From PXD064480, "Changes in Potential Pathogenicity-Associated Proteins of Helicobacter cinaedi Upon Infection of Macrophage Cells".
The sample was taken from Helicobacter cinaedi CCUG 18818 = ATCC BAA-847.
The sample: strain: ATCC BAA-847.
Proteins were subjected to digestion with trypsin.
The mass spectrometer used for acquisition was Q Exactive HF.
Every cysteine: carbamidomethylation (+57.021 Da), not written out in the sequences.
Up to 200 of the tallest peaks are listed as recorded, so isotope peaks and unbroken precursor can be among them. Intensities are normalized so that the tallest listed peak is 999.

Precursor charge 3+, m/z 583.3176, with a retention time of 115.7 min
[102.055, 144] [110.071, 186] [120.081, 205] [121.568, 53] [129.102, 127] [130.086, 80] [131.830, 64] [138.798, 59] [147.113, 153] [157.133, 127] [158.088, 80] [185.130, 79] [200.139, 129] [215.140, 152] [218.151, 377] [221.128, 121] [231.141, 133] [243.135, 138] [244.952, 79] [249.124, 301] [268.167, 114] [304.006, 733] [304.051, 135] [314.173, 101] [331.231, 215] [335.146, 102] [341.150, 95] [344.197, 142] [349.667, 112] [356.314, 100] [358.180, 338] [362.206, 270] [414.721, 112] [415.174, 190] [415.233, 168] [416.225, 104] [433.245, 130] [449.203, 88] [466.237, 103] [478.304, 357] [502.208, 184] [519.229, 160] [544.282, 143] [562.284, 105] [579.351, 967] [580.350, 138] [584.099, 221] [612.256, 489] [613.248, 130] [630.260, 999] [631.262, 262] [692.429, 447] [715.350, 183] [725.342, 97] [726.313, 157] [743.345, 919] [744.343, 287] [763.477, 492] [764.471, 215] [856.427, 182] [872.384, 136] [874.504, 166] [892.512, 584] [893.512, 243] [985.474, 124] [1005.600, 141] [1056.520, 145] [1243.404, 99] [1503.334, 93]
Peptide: NYHSQILEAITFLAK
P(correct): 0.99
Formula: C81H126N20O23
Intensity explained: 75%
Bond coverage: 12 of 14
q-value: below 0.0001
Measured neutral mass: 1746.931 Da
Order not fixed by the main ion series: N1-H3
Assignments: 102.055 [imm. E], 110.071 [imm. H], 120.081 [imm. F], 129.102 [y1-H2O], 130.086 [y1-NH3], 147.113 [y1], 157.133 [int(AI-CO)], 185.130 [int(AI)], 200.139 [y2-H2O], 215.140 [int(IT)], 218.151 [y2], 221.128 [int(TF-CO)], 231.141 [y4-NH3²⁺], 243.135 [int(LE)], 249.124 [int(TF)], 314.173 [int(LEA)], 331.231 [y3], 344.197 [int(ITF-H2O)], 362.206 [int(ITF)], 415.174 [b3], 433.245 [int(AITF)], 478.304 [y4], 502.208 [b4], 579.351 [y5], 580.350 [y5 M+1], 612.256 [b5-H2O], 613.248 [b5-NH3], 630.260 [b5], 631.262 [b5 M+1], 692.429 [y6], 715.350 [a6], 725.342 [b6-H2O], 726.313 [b6-NH3], 743.345 [b6], 744.343 [b6 M+1], 763.477 [y7], 856.427 [b7], 874.504 [y8-H2O], 892.512 [y8], 893.512 [y8 M+1], 985.474 [b8], 1005.600 [y9], 1056.520 [b9]